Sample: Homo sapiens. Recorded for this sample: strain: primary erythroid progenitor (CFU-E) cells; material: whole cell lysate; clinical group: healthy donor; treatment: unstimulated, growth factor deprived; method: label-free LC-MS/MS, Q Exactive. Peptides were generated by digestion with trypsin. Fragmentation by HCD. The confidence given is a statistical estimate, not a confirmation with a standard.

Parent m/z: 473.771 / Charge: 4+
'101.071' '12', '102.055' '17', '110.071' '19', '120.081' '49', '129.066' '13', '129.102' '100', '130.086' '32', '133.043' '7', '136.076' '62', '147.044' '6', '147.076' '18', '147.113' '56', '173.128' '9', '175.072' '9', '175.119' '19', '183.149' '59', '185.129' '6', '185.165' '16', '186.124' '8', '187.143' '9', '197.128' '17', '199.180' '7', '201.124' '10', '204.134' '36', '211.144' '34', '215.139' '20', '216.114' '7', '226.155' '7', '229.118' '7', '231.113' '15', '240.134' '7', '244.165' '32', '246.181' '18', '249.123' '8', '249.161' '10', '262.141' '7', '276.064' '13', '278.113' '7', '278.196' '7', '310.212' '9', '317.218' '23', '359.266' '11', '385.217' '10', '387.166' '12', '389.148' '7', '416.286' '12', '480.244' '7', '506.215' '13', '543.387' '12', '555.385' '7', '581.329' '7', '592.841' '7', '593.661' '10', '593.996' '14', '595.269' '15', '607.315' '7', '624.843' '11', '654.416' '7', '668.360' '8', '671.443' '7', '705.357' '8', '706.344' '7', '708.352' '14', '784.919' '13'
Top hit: LPIVDKYKDM[+15.9949]GTVVLGK [good]
Chemical formula: C86H146N20O25S
Calculated monoisotopic mass: 1891.0489 Da
Explained intensity: 44%
Bonds covered: 7 of 16
Precursor neutral mass: 1891.055 Da
Peaks accounted for: y1 +K at 147.113 | y2 +G at 204.134 | y3 +L at 317.218 | y4 +V at 416.286 | y14^2 at 784.919 | y16^3 +PI at 593.661 | b2 +LP at 211.144 | y1-H2O at 129.102 | y1-NH3 at 130.086 | y2-H2O at 186.124 | a2 at 183.149 | int(PIV) at 310.212 | imm. Y at 136.076 | y16^3+i at 593.996